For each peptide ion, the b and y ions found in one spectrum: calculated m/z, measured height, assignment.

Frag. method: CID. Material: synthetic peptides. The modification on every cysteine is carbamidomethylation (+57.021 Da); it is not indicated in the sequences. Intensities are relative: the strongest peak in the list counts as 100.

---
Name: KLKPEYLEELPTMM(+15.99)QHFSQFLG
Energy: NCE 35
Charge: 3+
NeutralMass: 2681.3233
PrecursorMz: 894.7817
MZ: [336.192, 370.281, 380.224, 418.208, 464.250, 467.334, 482.238, 501.287, 551.282, 555.755, 565.808, 596.377, 621.276, 622.350, 670.877, 671.800, 698.351, 720.326, 721.401, 759.440, 776.868, 786.921, 835.410, 841.389, 872.524, 924.468, 962.453, 963.468, 992.997, 1001.567, 1066.531, 1108.506, 1110.047, 1110.504, 1130.609, 1157.032, 1174.077, 1221.079, 1241.544, 1243.693, 1247.611, 1277.621, 1340.746, 1342.592, 1439.645, 1441.794, 1552.729, 1572.834, 1681.771]
ab: [3.5, 3.0, 1.2, 1.7, 2.5, 2.5, 2.3, 3.0, 8.5, 2.6, 8.6, 3.6, 3.2, 34.5, 7.0, 11.2, 4.5, 31.0, 22.1, 12.2, 14.4, 19.3, 10.3, 11.8, 9.5, 7.6, 2.2, 3.9, 7.2, 6.4, 11.7, 2.6, 10.4, 24.3, 10.9, 6.6, 76.2, 2.7, 4.2, 24.5, 100.0, 4.5, 1.5, 4.2, 16.9, 5.2, 1.0, 0.3, 0.2]
ion: ["y3", "b3", "b6^2", "y7^2", "y4", "b4", "y8^2", "b8^2", "y5", "y9^2", "b9^2", "b5", "y10^2", "b10^2", "b11^2", "y11^2", "y6", "y12^2", "b12^2", "b6", "y13^2", "b13^2", "y7", "y14^2", "b7", "b15^2", "y16^2", "y8", "b16^2", "b8", "b17^2", "y18^2", "b18^2", "y9", "b9", "y19^2", "b19^2", "y20^2", "y10", "b10", "b20^2", "y21^2", "b11", "y11", "y12", "b12", "y13", "b13", "y14"]

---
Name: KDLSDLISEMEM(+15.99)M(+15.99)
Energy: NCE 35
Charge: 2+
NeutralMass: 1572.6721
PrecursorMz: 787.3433
MZ: [244.129, 313.089, 357.213, 393.224, 442.131, 444.245, 501.261, 559.272, 573.172, 631.303, 672.356, 702.214, 704.820, 785.440, 789.246, 872.472, 902.330, 1001.515, 1015.414, 1130.441, 1132.555, 1217.473, 1261.598, 1330.557, 1408.633, 1445.584]
ab: [5.7, 53.6, 19.6, 1.8, 21.2, 10.5, 4.0, 41.7, 100.0, 3.0, 76.2, 29.0, 27.2, 1.1, 1.4, 49.1, 58.4, 84.3, 25.6, 10.4, 52.5, 11.3, 38.7, 5.5, 24.8, 0.9]
ion: ["b2", "y2", "b3", "b7^2", "y3", "b4", "b9^2", "b5", "y4", "b11^2", "b6", "y5", "b12^2", "b7", "y6", "b8", "y7", "b9", "y8", "y9", "b10", "y10", "b11", "y11", "b12", "y12"]

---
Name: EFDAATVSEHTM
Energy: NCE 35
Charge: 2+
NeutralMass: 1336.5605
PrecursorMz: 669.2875
MZ: [251.106, 277.118, 352.158, 388.165, 392.145, 402.681, 438.200, 463.182, 473.719, 517.208, 531.232, 534.219, 544.238, 594.762, 604.240, 635.267, 703.308, 734.336, 804.356, 821.368, 875.393, 946.430, 950.410, 1061.457, 1087.469, 1188.517, 1208.525]
ab: [1.9, 1.8, 0.1, 6.1, 2.8, 0.2, 0.2, 3.4, 0.6, 12.5, 0.7, 12.0, 0.4, 4.8, 100.0, 6.4, 32.7, 10.6, 69.3, 2.4, 28.4, 8.5, 1.1, 13.8, 3.7, 1.6, 0.1]
ion: ["y2", "b2", "y6^2", "y3", "b3", "y7^2", "y8^2", "b4", "y9^2", "y4", "y10^2", "b5", "b10^2", "b11^2", "y5", "b6", "y6", "b7", "y7", "b8", "y8", "y9", "b9", "y10", "b10", "b11", "y11"]

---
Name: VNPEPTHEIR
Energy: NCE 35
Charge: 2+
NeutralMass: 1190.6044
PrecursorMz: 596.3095
MZ: [175.119, 214.119, 288.203, 311.171, 328.180, 376.706, 388.190, 417.246, 440.214, 441.227, 452.712, 489.754, 509.254, 537.267, 546.775, 554.305, 638.314, 655.352, 752.405, 775.373, 881.448, 904.416, 978.500, 1017.500, 1092.543]
ab: [0.2, 3.1, 3.8, 0.3, 0.1, 5.0, 0.1, 0.7, 2.3, 0.9, 0.1, 100.0, 0.1, 0.2, 7.8, 0.9, 0.1, 0.6, 29.8, 0.4, 1.4, 2.6, 18.2, 0.6, 0.1]
ion: ["y1", "b2", "y2", "b3", "y5^2", "y6^2", "b7^2", "y3", "b4", "y7^2", "b8^2", "y8^2", "b9^2", "b5", "y9^2", "y4", "b6", "y5", "y6", "b7", "y7", "b8", "y8", "b9", "y9"]

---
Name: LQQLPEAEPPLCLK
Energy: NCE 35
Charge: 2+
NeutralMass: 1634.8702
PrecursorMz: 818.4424
MZ: [242.150, 260.197, 370.208, 420.228, 464.252, 483.293, 533.312, 577.300, 580.345, 630.364, 633.842, 697.871, 709.388, 727.417, 780.425, 856.460, 909.468, 927.497, 1006.520, 1056.539, 1103.573, 1153.592, 1216.657, 1266.676, 1376.688, 1394.735, 1489.772]
ab: [3.5, 0.3, 12.8, 2.7, 0.1, 20.0, 0.2, 3.6, 0.5, 1.0, 0.9, 7.0, 3.2, 47.3, 5.0, 7.1, 28.4, 4.3, 0.7, 1.8, 0.2, 100.0, 3.4, 9.8, 1.4, 5.7, 1.6]
ion: ["b2", "y2", "b3", "y3", "y8^2", "b4", "y4", "y10^2", "b5", "y5", "y11^2", "y12^2", "b6", "y6", "b7", "y7", "b8", "y8", "b9", "y9", "b10", "y10", "b11", "y11", "b12", "y12", "b13"]

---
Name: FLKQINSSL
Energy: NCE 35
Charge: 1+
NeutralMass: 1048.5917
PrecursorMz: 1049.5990
MZ: [306.166, 389.255, 420.209, 517.313, 533.293, 630.397, 661.352, 744.440, 789.446, 831.472, 902.531, 918.504]
ab: [0.4, 15.6, 4.2, 71.6, 2.8, 95.6, 25.4, 44.4, 100.0, 67.8, 0.8, 84.1]
ion: ["y3", "b3", "y4", "b4", "y5", "b5", "y6", "b6", "y7", "b7", "y8", "b8"]